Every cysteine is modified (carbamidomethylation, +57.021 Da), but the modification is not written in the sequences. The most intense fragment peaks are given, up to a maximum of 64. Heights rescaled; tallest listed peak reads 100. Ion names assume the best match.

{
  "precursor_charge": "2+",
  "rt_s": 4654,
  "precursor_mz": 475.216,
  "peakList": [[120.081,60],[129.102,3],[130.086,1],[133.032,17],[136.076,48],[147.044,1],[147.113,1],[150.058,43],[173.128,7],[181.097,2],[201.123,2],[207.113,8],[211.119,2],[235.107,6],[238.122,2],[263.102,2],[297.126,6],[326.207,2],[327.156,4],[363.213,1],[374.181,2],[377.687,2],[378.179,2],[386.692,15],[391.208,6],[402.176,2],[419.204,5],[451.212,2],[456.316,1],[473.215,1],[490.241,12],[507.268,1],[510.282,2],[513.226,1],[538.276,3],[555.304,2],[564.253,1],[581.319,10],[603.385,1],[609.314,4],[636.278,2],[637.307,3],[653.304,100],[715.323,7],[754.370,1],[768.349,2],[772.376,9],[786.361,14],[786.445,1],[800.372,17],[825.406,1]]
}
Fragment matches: 150.058 (y1), 297.126 (y2), 715.323 (y5), 786.361 (y6), 235.107 (b2), 391.208 (b3), 538.276 (b4), 653.304 (b5), 327.156 (b5²⁺), 800.372 (b6), 768.349 (y6-H2O), 374.181 (b3-NH3), 636.278 (b5-NH3), 207.113 (a2), 363.213 (a3), 510.282 (a4), 772.376 (a6), 263.102 (internal-FD), 419.204 (internal-RFD), 490.241 (internal-ARFD), 120.081 (imm(F)), 136.076 (imm(Y))
First choice: YARFDFM (0.99)
Modified residues: none
Monoisotopic mass: 948.4164 Da
Explained intensity: 79%
Measured neutral mass: 948.417 Da

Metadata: Cleavage enzyme: trypsin. Fragmentation: HCD; instrument: Orbitrap Exploris 480.